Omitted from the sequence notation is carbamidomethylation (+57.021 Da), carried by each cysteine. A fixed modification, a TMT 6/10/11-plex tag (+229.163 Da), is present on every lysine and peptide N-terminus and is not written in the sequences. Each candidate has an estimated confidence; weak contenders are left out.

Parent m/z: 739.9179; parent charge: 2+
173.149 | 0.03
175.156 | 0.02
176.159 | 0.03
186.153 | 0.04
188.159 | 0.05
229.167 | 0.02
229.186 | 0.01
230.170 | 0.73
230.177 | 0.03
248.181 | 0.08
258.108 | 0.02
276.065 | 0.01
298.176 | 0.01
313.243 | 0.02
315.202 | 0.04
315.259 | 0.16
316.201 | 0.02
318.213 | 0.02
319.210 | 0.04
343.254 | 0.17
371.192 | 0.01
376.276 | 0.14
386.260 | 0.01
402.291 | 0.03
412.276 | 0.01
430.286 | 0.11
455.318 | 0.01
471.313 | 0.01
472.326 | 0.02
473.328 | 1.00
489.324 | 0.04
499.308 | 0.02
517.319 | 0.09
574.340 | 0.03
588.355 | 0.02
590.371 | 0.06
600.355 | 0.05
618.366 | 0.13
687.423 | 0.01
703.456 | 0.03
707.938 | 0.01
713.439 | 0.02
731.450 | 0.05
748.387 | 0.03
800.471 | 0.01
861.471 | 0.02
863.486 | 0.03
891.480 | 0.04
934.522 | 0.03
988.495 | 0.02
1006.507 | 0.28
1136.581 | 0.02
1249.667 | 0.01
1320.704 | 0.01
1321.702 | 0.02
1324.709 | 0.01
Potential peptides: {"ISSTLCDPK": 0.99}
Elemental formula: C58[13C]8H113N13[15N]2O20S
Explained intensity: 83%
Backbone bonds with an ion: 8 of 8
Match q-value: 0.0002
Protein: Glutamate receptor ionotropic, delta-2 (Grid2, Q63226)
Residues: 305-313
Organism: Rattus norvegicus
Order taken from the database: none
Peak identities: 473.328 (y2); 230.170 (whole tag); 1006.507 (b7); 343.254 (b1); 315.259 (a1); 376.276 (y1); 618.366 (b4); 430.286 (b2); 517.319 (b3); 590.371 (a4); 731.450 (b5); 600.355 (b4-18); 891.480 (b6); 489.324 (a3); 863.486 (a6); 703.456 (a5); 402.291 (a2); 748.387 (y4); 713.439 (b5-18); 499.308 (b3-18); 1136.581 (y8); 588.355 (y3); 861.471 (y5); 988.495 (b7-18); 276.065 (CD internal); 455.318 (y2-18); 412.276 (b2-18)

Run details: Species sampled: Rattus norvegicus. Conditions of this sample: material: whole brain. The proteins were cleaved with trypsin. Fragmentation was carried out by HCD, with Orbitrap Fusion as the instrument.